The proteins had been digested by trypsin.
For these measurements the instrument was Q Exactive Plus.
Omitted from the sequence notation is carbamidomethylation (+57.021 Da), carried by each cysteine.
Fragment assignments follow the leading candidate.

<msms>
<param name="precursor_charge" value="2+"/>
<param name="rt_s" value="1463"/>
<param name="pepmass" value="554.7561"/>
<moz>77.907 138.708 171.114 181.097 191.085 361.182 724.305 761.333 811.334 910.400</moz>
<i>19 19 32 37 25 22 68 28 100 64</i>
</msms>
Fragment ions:
171.114	a2
181.097	b2-H2O
724.305	y7
811.334	y8
910.400	y9
Likeliest peptide: PTVSASGCSSR (confidence 0.90)
Calculated monoisotopic mass: 1107.4979 Da; Error: -0.2 ppm; Backbone bonds with an ion: 3 of 10; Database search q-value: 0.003; Neutral mass: 1107.498 Da